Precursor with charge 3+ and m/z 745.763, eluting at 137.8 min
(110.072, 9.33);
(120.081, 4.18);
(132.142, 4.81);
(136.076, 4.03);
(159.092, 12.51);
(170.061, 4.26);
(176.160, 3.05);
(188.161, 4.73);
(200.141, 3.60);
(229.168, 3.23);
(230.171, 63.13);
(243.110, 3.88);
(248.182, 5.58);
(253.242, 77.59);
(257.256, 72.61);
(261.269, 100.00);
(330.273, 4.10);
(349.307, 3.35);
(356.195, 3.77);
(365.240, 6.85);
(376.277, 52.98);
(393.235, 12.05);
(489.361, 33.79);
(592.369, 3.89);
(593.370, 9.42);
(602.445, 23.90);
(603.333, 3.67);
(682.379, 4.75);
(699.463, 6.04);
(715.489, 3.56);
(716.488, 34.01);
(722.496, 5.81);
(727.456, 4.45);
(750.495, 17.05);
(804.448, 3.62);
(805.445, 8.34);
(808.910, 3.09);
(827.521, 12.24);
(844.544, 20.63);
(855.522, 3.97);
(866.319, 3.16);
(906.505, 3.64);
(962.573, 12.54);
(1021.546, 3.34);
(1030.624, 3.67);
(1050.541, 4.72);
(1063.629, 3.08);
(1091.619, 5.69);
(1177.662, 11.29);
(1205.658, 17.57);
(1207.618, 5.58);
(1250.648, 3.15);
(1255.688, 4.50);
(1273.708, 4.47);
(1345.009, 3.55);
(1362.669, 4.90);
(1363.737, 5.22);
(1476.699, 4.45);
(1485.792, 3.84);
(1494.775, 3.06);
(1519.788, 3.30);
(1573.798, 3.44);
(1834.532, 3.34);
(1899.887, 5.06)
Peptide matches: {"[TMT6plex]-YK[TMT6plex]PDENWQNLIK[TMT6plex]": "99%"}
Modified residues: a TMT 6/10/11-plex tag on the N-terminus, a TMT 6/10/11-plex tag on K2 and a TMT 6/10/11-plex tag on K12
Intensity explained: 48%
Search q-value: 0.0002
Species: Mytilus galloprovincialis
Precursor neutral mass: 2234.267 Da
Stretches of unproven order: P3-D4
Labelled peaks: 136.076 imm(Y), 159.092 imm(W), 230.171 cleaved tag, 356.195 internal QNL, 365.240 a1, 376.277 y1, 393.235 b1, 489.361 y2, 602.445 y3, 603.333 b6^2+, 699.463 y4-NH3, 716.488 y4, 722.496 a2, 750.495 b2, 808.910 b9-NH3^2+, 827.521 y5-NH3, 844.544 y5, 962.573 b4, 1030.624 y6, 1091.619 b5, 1177.662 a6, 1205.658 b6, 1273.708 y8, 1485.792 y10, 1519.788 b8

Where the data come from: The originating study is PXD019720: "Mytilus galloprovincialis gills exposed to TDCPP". Sampled organism(s): Mytilus galloprovincialis. Recorded for this sample: run type: fraction series; material: gills; mixed conditions: control, solvent control (acetone) and TDCPP 10 µg/L at 7 and 28 days; extract: high pH reversed-phase peptide fraction; fraction: fraction 7. Digestion enzyme: trypsin. For these measurements the instrument was LTQ Orbitrap Elite.